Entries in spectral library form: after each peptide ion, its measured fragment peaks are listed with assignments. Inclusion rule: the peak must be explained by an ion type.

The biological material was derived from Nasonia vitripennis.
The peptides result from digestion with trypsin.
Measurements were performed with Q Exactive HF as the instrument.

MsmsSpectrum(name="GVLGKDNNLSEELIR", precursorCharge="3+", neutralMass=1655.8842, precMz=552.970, mass_to_charge=np.array([129.102,157.097,158.091,173.128,175.119,183.113,185.165,186.123,189.086,199.181,200.139,201.123,213.160,217.082,227.176,228.134,288.203,401.289,530.331,659.369,665.850,666.358,684.371,685.849,694.361,728.391,742.386,746.403,750.904,781.387,798.409,859.490,1087.569,1202.594]), intensity=np.array([91,22,5,10,26,5,8,11,3,11,7,9,3,3,6,8,8,12,22,27,3,3,5,6,16,6,8,100,23,6,39,10,6,9]), annotation=["a2","b2","y1-17","int(LS-28)","y1","int(LS-18)","int(VL-28)","int(GK)","int(SE-28)","int(LI-28)","int(NL-28)","int(LS)","int(VL)","int(SE)","int(LI)","int(NL)","y2","y3","y4","y5","y11(2+)","b7-18","b7","y12-17(2+)","y12(2+)","y6-18","y13-17(2+)","y6","y13(2+)","b8-17","b8","y7","y9","y10"])
Confidence: secure, 99%

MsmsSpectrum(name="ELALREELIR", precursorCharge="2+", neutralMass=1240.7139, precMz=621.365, mass_to_charge=np.array([86.097,102.055,158.092,175.119,199.180,215.139,227.174,243.133,271.177,288.202,314.170,401.287,530.331,556.842,612.359,798.449,841.438,911.535,954.521,982.570,1039.613,1067.612]), intensity=np.array([100,11,7,63,38,24,21,15,5,7,3,16,6,34,54,10,13,8,16,14,6,20]), annotation=["imm. L/I","a1","y1-17","y1","int(LI-28)","a2","int(LI)","b2","y2-17","y2","b3","y3","y4","y9(2+)","precursor-18(2+)","y6-17","b7","y7-17","b8","y8-17","a9","b9"])
Confidence: secure, 99%

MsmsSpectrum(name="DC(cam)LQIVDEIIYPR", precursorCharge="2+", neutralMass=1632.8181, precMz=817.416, mass_to_charge=np.array([136.075,175.119,272.171,276.065,389.146,435.235,517.206,548.320,630.289,661.403,790.445,888.451,905.472,1004.539,1117.622,1245.683]), intensity=np.array([51,41,63,84,32,41,25,20,16,20,29,20,52,100,62,30]), annotation=["imm. Y","y1","y2","b2","b3","y3","b4","y4","b5","y5","y6","y7-17","y7","y8","y9","y10"])
Confidence: secure, 99%